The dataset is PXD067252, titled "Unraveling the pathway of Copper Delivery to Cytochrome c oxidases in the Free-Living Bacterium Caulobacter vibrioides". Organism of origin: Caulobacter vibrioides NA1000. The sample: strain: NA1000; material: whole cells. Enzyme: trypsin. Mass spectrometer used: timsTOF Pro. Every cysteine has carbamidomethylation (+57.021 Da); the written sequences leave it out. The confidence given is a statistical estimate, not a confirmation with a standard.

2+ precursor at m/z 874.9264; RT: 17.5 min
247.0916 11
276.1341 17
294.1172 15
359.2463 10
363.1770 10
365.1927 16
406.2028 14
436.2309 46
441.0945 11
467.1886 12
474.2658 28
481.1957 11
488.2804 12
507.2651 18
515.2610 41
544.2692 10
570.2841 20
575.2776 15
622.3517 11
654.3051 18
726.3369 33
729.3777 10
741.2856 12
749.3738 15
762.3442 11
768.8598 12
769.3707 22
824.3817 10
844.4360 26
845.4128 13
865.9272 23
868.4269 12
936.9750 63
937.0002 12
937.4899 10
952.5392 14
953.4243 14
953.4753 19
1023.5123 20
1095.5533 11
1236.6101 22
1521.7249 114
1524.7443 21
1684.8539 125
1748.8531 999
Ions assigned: 359.25 (y3) | 474.27 (y4) | 953.48 (y8) | 1095.55 (y10) | 1521.72 (y14) | 365.19 (b3) | 436.23 (b4) | 507.27 (b5) | 654.31 (b6) | 1023.51 (b10) | 865.93 (prec-H2O^2+) | 1748.85 (prec)
Peptide call: VQHAAM[Oxidation]AAQVHDDIAR
How sure: confident
Modifications: oxidation on M6
Theoretical neutral mass: 1747.8424 Da
Precursor mass error: -2.4 ppm
Bonds covered: 9 of 15
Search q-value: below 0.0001
Protein: Type I secretion protein CdzA, transmembrane ATPase/peptidase (cdzA, A0A0H3C646)
Residues: 605-620
Organism: Caulobacter vibrioides
Precursor neutral mass: 1747.838 Da